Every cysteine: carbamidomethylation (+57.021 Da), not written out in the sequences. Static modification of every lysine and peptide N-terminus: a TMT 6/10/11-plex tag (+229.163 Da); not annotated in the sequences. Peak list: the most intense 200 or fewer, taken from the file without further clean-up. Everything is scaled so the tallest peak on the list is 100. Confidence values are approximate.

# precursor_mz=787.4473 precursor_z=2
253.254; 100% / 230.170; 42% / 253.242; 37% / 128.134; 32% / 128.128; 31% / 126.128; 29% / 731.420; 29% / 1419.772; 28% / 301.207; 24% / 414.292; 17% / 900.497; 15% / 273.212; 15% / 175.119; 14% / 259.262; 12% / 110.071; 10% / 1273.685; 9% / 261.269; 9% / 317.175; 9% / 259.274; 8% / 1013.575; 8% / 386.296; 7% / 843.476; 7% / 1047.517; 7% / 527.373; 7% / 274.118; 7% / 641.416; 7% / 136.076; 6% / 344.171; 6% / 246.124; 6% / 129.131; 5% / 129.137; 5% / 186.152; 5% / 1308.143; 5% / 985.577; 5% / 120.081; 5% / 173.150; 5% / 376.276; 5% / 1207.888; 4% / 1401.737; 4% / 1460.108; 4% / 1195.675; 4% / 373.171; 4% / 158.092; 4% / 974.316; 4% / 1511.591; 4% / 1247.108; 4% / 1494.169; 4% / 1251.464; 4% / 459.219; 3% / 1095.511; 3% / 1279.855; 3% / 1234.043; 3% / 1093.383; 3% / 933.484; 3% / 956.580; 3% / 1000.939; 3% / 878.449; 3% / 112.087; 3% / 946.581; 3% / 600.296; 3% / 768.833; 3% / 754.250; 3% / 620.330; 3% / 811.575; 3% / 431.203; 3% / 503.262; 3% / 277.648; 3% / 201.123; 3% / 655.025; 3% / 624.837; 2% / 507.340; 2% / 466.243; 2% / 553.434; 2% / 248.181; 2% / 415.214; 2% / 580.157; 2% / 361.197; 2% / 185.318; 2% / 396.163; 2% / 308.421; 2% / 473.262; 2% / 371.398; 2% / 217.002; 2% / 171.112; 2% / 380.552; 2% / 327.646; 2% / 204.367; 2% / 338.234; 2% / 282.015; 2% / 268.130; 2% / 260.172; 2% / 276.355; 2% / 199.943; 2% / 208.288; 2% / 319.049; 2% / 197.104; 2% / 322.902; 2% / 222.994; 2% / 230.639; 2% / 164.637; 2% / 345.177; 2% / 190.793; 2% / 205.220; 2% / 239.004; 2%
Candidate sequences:
* ALLNSDGLISWR 99%
Modifications: only the fixed ones
Chemical formula: C68[13C]4H117N18[15N]O20
Protein: 5'-AMP-activated protein kinase subunit beta-1 (MGAL_10B019237, A0A8B6DHN4)
Residues: 278-289
Neutral mass: 1572.880 Da
Residues the ladder does not order: S5-D6, I9-S10
Annotated peaks:
y1	175.119
y2	361.197
y6	731.420
y8	933.484
y9	1047.517
y11	1273.685
b1	301.207
b2	414.292
b3	527.373
b4	641.416
b6	843.476
b7	900.497
b8	1013.575
y1-NH3	158.092
y2-NH3	344.171
y3-NH3	431.203
y7-NH3++	415.214
b10-H2O	1195.675
a1	273.212
a2	386.296
SDGL internal	373.171
immonium R-NH3	112.087
intact tag	230.170
tag reporter	126.128
tag reporter	128.128
tag reporter	128.134
tag reporter	129.131
tag reporter	129.137
y2-NH3 M+1	345.177

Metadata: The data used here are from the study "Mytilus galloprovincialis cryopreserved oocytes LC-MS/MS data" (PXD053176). Taxon: Mytilus galloprovincialis. Sample details: material: oocytes; multiplexed conditions: seawater control, DMSO 1.5 M, ethylene glycol 1.5 M, each cryoprotectant with flash freezing or monitored slow freezing; fraction: 7. Digest: trypsin. Analysis was carried out on LTQ Orbitrap Elite.